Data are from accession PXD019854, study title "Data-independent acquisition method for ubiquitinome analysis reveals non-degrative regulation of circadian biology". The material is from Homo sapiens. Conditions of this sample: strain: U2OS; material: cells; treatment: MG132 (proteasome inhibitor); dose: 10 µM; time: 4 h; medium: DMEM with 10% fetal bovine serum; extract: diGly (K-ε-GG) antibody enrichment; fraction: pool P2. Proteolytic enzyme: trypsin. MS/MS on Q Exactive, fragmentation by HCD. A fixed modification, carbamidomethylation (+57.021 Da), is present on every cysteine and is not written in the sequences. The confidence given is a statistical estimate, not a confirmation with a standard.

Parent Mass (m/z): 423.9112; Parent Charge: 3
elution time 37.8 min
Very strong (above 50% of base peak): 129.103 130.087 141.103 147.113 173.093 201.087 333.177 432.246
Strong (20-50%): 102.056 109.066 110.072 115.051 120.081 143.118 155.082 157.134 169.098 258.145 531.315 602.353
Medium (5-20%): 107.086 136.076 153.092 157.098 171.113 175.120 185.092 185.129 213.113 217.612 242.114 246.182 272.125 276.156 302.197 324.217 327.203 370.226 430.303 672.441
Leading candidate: APSGLK(+114.04)AVVGEK (0.99)
Mods: a diglycine remnant of ubiquitin on K6
Elemental formula: C55H96N16O18
Monoisotopic mass: 1268.7088 Da
Backbone bonds with an ion: 7 of 11
Protein: Syntaxin-binding protein 2 (STXBP2, Q15833)
Position in protein: 2-13
Species: Homo sapiens
Measured neutral mass: 1268.712 Da
Residues the ladder does not order: A1-P2, S3-K6
Fragment matches: y1 +K = 147.113 | y2 +E = 276.156 | y3 +G = 333.177 | y4 +V = 432.246 | y5 +V = 531.315 | y6 +A = 602.353 | b2 +AP = 169.098 | y1-H2O = 129.103 | y1-NH3 = 130.087 | y2-H2O = 258.145 | a2 = 141.103 | int GL-CO = 143.118 | int VG = 157.098 | int GL = 171.113 | int PS = 185.092 | int PSG = 242.114 | int AVVG = 327.203 | imm E = 102.056